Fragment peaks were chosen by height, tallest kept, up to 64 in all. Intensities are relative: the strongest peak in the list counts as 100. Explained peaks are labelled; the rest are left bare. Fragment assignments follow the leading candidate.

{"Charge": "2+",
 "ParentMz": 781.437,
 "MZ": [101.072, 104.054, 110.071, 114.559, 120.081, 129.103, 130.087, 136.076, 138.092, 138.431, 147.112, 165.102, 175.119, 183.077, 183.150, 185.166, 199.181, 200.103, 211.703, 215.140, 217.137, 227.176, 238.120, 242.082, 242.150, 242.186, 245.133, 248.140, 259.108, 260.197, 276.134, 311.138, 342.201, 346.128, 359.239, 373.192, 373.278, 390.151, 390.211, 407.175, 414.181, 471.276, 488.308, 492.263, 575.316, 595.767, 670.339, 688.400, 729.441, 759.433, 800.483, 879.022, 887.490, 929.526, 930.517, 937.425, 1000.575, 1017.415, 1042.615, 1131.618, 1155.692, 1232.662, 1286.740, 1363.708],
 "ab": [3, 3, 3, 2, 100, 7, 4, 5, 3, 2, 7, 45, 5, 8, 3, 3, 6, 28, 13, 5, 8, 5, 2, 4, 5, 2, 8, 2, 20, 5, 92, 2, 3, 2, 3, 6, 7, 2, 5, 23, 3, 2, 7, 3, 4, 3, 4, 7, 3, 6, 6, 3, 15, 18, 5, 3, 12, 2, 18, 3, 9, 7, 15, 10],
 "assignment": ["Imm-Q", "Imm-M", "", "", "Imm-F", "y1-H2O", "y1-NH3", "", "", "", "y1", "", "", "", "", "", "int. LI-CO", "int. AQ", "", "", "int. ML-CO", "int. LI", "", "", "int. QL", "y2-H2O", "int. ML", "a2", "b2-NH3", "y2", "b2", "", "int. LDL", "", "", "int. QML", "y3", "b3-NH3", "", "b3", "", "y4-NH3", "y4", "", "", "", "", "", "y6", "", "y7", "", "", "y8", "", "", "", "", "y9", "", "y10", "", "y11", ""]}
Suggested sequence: FQMLIEAQLDLLK (99%)
PTMs: none; Molecular formula: C72H120N16O20S; Monoisotopic mass: 1560.8586 Da; Intensity explained: 67%; Cleavages seen: 10 of 12; Source protein: Septum site-determining protein DivIVA (divIVA, P71021); Residues the ladder does not order: F1-Q2, Q8-L9

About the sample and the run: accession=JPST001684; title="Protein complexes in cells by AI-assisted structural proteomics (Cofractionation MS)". In terms of species, the sample is from Bacillus subtilis subsp. subtilis str. 168. Sample details: strain: 168. Digestion enzyme: trypsin. What were the spectra measured on? Q Exactive.